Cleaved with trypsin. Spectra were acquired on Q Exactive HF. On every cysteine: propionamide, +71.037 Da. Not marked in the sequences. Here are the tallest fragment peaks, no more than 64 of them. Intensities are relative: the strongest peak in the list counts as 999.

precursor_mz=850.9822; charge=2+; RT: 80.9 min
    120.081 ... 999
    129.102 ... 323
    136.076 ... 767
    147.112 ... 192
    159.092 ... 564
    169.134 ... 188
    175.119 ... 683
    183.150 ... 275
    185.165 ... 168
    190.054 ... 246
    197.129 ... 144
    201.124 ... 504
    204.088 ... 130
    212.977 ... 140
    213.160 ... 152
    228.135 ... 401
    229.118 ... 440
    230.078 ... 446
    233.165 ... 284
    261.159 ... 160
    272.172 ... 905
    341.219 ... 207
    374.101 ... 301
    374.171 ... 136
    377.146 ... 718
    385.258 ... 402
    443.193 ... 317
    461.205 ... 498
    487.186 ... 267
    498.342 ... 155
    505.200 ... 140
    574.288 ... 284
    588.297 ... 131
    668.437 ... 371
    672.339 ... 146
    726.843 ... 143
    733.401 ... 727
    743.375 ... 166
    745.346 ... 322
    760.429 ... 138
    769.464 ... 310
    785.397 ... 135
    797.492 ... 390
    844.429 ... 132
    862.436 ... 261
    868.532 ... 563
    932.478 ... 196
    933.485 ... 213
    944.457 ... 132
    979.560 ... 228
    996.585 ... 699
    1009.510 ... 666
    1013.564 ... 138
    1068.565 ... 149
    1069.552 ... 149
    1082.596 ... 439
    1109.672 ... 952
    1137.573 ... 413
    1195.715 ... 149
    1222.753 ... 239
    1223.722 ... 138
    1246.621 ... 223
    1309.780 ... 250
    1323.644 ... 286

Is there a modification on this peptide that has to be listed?
No.

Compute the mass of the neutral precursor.
By the relation M = (m/z − 1.00728) × 2, M is 1699.950 Da.

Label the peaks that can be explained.
mz,ion
175.119,y1 +R
272.172,y2 +P
385.258,y3 +L
498.342,y4 +L
668.437,y6 +GI
797.492,y7 +E
868.532,y8 +A
996.585,y9 +Q
1109.672,y10 +L
1222.753,y11 +I
1309.780,y12 +S
229.118,b2 +EV
979.560,y9-NH3
374.171,b3-H2O
461.205,b4-H2O
574.288,b5-H2O
201.124,a2
136.076,Imm-Y

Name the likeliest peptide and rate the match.
EVYSILQAEGILLPR
Confidence: confident, 99%

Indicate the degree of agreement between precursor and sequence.
Error -0.6 ppm vs. calculated m/z 850.9827.

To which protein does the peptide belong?
Inositol hexakisphosphate and diphosphoinositol-pentakisphosphate kinase (PPIP5K2, A0A3Q1M2A3), residues 142 to 156.